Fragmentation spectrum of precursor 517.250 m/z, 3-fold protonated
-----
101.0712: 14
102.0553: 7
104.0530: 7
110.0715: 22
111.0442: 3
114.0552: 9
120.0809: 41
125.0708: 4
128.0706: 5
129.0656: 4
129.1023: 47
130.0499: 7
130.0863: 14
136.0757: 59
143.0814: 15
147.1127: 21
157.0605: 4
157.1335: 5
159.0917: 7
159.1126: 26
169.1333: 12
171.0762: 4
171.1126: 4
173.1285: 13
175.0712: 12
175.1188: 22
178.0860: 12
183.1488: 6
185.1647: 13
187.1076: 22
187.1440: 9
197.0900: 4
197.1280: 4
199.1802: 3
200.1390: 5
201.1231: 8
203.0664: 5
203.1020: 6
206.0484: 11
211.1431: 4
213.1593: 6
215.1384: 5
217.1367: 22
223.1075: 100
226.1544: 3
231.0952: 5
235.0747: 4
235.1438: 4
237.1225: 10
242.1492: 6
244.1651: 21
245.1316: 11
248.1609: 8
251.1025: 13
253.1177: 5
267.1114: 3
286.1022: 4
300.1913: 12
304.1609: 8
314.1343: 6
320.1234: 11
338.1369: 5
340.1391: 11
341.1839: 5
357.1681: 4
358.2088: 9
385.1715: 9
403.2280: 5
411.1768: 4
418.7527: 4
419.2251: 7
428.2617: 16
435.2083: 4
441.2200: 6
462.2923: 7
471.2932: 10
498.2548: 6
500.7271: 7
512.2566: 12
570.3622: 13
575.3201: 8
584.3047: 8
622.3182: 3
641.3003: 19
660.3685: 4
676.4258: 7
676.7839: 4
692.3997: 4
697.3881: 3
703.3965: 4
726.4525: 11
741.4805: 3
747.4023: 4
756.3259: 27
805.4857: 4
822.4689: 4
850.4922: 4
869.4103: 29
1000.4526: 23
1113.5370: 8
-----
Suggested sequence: SYSVIMLDEAHER [secure, 99%]
Chemical formula: C66H104N18O23S
Calculated monoisotopic mass: 1548.7242 Da
Matched intensity: 37%
Protein: ATP-dependent RNA helicase DHX8 (pea, A1Z9L3)
Protein positions: 699-711
Protein's organism: Drosophila melanogaster
Precursor neutral mass: 1548.728 Da
Residues whose order the peaks leave open: S1-Y2
Assignments: 102.0553 -> imm. E, 104.0530 -> imm. M, 110.0715 -> imm. H, 136.0757 -> imm. Y, 175.1188 -> y1, 223.1075 -> a2, 251.1025 -> b2, 300.1913 -> internal-SVI, 304.1609 -> y2, 320.1234 -> b3-H2O, 338.1369 -> b3, 435.2083 -> y7 2+, 441.2200 -> y3, 500.7271 -> y8 2+, 512.2566 -> y4, 641.3003 -> y5, 756.3259 -> y6, 869.4103 -> y7, 1000.4526 -> y8, 1113.5370 -> y9

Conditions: Origin (species): Drosophila melanogaster. Peptides were generated by digestion with trypsin. Fragmentation: HCD; instrument: Q Exactive.